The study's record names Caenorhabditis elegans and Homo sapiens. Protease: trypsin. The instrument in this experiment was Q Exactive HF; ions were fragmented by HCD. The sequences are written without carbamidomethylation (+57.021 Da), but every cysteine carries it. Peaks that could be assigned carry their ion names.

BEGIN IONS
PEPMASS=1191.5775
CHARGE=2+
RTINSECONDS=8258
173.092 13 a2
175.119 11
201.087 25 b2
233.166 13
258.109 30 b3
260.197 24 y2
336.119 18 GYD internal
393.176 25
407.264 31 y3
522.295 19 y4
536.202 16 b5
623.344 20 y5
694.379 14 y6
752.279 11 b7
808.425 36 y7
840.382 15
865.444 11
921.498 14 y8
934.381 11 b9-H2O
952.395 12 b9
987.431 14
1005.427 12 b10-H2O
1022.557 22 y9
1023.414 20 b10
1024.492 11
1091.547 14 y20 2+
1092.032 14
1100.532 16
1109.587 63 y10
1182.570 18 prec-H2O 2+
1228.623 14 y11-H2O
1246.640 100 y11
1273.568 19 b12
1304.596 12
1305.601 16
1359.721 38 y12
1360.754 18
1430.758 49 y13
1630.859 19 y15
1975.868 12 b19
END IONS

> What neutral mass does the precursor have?
First m/z − 1.00728, then × 2: 2381.140 Da.

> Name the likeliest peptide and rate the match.
  AEGYDTDSLAIHSTINATDFIK: 99%

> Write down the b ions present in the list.
b2, b3, b5, b7, b9, b10, b12 and b19.

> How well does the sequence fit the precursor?
Since the calculated m/z is 1191.5766, the error works out to +0.7 ppm.